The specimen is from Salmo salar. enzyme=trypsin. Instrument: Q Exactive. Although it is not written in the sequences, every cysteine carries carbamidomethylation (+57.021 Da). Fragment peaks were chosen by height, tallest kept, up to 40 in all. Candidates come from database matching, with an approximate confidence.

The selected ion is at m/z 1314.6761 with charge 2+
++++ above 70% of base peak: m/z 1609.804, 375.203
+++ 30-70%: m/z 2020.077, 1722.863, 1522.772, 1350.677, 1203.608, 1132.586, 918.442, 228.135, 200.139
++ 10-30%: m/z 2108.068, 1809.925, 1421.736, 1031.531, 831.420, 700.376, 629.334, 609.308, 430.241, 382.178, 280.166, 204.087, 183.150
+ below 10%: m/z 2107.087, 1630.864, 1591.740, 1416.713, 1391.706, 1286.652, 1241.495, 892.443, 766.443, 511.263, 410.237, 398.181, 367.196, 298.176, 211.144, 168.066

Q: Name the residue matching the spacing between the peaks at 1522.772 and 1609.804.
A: The residue mass of serine (S) is 87.032, which matches the gap of 87.032.

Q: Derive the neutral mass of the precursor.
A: The value is 2627.338 Da, the product of (m/z − 1.00728) and 2.

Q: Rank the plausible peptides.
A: {"NIFFSPLSISTAFATLSMAAQGPTR": 0.99}

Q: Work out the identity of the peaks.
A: {"183.150": "PL-CO internal", "200.139": "a2", "211.144": "PL internal", "228.135": "b2", "280.166": "SPL-H2O internal", "298.176": "SPL internal", "375.203": "b3", "382.178": "FFS internal", "430.241": "y4", "609.308": "b5", "629.334": "y6", "700.376": "y7", "831.420": "y8", "918.442": "y9", "1031.531": "y10", "1132.586": "y11", "1203.608": "y12", "1350.677": "y13", "1421.736": "y14", "1522.772": "y15", "1609.804": "y16", "1722.863": "y17", "1809.925": "y18", "2020.077": "y20", "2107.087": "y21"}